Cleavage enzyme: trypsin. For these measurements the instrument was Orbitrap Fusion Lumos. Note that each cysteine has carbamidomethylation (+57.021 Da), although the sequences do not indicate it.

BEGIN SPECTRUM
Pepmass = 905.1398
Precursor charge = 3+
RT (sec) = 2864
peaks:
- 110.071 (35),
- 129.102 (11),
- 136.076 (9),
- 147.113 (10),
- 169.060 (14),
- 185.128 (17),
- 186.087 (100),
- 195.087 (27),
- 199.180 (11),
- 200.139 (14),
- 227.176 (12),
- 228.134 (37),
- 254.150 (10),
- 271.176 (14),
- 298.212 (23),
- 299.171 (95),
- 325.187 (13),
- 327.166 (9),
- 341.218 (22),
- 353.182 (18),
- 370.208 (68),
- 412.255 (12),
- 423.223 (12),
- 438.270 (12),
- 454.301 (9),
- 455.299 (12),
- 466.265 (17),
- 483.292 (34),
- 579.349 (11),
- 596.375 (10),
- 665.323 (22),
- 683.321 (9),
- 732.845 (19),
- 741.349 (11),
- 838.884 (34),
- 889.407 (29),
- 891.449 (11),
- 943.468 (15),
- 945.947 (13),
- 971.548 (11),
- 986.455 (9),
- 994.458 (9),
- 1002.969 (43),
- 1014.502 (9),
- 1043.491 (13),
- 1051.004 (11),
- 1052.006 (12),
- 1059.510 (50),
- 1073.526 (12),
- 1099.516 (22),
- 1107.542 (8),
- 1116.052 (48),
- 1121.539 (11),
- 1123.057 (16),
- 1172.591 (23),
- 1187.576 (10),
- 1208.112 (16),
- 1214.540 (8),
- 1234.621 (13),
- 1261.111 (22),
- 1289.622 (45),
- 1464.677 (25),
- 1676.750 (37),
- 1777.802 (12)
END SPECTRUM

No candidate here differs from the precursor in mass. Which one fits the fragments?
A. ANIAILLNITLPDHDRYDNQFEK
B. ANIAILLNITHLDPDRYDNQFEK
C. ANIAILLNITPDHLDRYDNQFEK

The answer is ANIAILLNITPDHLDRYDNQFEK, option C.

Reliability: 90%
Assigned peaks:
m/z 186.087: b2
m/z 299.171: b3
m/z 370.208: b4
m/z 1059.510: y17++
m/z 1116.052: y18++
m/z 1002.969: y16++
m/z 228.134: internal NI
m/z 1676.750: y13
m/z 110.071: imm(H)
m/z 838.884: y13++
m/z 483.292: b5
m/z 889.407: y14++
m/z 1464.677: y11
m/z 1172.591: y19++
m/z 298.212: internal IAI
m/z 1099.516: y8
m/z 341.218: internal LLN
m/z 665.323: y5
m/z 732.845: y11++
m/z 353.182: b4-NH3
m/z 466.265: b5-NH3
m/z 185.128: internal IA
m/z 1208.112: y20++
m/z 169.060: b2-NH3
m/z 271.176: a3
m/z 200.139: internal NI-CO
m/z 945.947: y15++
m/z 227.176: internal IL
m/z 423.223: y3
m/z 455.299: a5
m/z 1777.802: y14
m/z 412.255: internal NIAI
m/z 199.180: internal IL-CO
m/z 129.102: y1-H2O
m/z 579.349: b6-NH3
m/z 1051.004: y17-NH3++
m/z 596.375: b6
m/z 147.113: y1
m/z 994.458: y16-NH3++
m/z 454.301: internal ILLN
m/z 136.076: imm(Y)
m/z 1214.540: y9
m/z 1107.542: y18-NH3++